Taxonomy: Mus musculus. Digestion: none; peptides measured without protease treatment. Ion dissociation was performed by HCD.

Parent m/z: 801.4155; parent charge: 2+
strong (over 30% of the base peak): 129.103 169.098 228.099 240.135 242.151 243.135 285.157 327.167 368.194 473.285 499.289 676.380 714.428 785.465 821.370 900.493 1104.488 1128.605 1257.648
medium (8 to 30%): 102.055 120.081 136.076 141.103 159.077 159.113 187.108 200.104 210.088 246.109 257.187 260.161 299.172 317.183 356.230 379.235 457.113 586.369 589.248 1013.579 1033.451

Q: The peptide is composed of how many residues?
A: Residue count: 16.

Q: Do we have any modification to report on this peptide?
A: No modifications to list.

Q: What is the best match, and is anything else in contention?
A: ASSVEDIDAGAIGQRL (confidence 95%)

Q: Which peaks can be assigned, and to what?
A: 102.055 (immonium E) | 159.077 (b2) | 159.113 (int. SV-CO) | 169.098 (int. SV-H2O) | 187.108 (int. SV) | 200.104 (int. AGA) | 228.099 (b3-H2O) | 242.151 (int. GAI) | 246.109 (b3) | 299.172 (int. IGQ) | 327.167 (b4-H2O) | 473.285 (y4) | 586.369 (y5) | 589.248 (b6) | 714.428 (y7) | 785.465 (y8) | 900.493 (y9) | 1013.579 (y10) | 1128.605 (y11) | 1257.648 (y12)
Probable co-eluting peptide: PPLAPDDDPDAPAAQL, charge 2, m/z 801.89; its peaks: 260.161 (y2) | 379.235 (b4) | 499.289 (y5) | 821.370 (b8) | 1033.451 (b10) | 1104.488 (b11)